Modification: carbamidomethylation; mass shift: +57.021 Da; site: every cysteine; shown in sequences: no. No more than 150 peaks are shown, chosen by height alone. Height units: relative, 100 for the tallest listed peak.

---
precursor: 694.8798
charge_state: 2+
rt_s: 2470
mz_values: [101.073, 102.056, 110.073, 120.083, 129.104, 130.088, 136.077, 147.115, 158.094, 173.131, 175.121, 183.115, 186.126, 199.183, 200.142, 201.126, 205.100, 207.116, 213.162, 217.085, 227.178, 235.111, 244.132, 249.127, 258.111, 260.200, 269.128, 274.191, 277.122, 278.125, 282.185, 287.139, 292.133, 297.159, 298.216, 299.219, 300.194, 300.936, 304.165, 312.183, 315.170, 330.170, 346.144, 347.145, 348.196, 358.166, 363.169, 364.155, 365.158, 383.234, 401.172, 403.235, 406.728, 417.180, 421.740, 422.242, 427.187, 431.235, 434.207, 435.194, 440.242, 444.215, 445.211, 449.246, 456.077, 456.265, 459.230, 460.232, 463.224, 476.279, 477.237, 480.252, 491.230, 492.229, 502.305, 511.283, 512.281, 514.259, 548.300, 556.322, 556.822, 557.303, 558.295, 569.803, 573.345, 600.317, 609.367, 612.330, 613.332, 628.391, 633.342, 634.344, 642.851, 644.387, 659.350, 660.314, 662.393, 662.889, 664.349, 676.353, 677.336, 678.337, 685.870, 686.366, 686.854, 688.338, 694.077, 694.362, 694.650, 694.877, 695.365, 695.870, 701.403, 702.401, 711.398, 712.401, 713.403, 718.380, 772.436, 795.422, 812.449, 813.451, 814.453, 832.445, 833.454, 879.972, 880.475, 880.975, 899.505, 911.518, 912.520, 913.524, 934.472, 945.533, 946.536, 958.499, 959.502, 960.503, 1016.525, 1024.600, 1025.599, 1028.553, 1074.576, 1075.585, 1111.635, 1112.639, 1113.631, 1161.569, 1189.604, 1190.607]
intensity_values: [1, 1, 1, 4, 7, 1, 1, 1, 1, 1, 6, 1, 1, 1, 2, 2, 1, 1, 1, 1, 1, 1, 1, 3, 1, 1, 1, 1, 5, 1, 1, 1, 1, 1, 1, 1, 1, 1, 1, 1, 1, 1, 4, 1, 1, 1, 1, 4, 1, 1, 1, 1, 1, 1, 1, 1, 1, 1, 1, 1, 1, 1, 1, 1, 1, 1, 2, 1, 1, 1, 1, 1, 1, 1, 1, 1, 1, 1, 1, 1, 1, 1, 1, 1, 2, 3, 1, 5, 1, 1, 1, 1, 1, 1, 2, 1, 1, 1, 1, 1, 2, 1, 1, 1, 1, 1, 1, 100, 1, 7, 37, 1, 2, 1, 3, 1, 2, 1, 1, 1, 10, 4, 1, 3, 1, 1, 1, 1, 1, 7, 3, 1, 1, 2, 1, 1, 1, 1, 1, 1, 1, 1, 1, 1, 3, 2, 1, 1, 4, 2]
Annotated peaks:
175.121: y(1) +R
304.165: y(2) +E
403.235: y(3) +V
502.305: y(4) +V
573.345: y(5) +A
701.403: y(6) +Q
832.445: y(7) +M
945.533: y(8) +L
1074.576: y(9) +E
1189.604: y(10) +D
659.350: y(11)++ +K
200.142: b(2) +AK
315.170: b(3) +D
444.215: b(4) +E
557.303: b(5) +L
688.338: b(6) +M
158.094: y(1)-NH3
287.139: y(2)-NH3
556.322: y(5)-NH3
183.115: b(2)-NH3
297.159: b(3)-H2O
427.187: b(4)-NH3
685.870: precursor-H2O++
686.366: precursor-NH3++
694.877: precursor++
358.166: int. DEL
101.073: Q immonium
102.056: E immonium
702.401: y(6) M+1
833.454: y(7) M+1
946.536: y(8) M+1
1075.585: y(9) M+1
1190.607: y(10) M+1
Potential peptides: {"AKDELMQAVVER": 0.90}
Mods: none
Monoisotopic mass: 1387.7129 Da
Precursor error: +23.1 ppm
Bond coverage: 11 of 11
Neutral mass: 1387.745 Da
Residues whose order the peaks leave open: none
Further peaks fit a co-eluting peptide: FESIVTVTAQHR (2+), giving b(2) 277.122, y(2) 312.183, b(3) 364.155, y(3) 440.242, b(4) 477.237, y(4) 511.283, y(5) 612.330, y(6) 711.398, y(7) 812.449, y(8) 911.518, y(9) 1024.600, y(10) 1111.635

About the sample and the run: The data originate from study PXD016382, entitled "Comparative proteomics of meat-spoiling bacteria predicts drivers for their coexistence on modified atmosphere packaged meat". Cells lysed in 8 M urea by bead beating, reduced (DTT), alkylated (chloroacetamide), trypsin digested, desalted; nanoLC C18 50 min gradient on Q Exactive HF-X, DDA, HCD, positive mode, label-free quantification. Sample details: material: bacterial cells; medium: meat simulation medium; time: exponential growth phase. Digestion of the proteins employed trypsin. Fragment spectra were generated by HCD and measured on Q Exactive HF-X.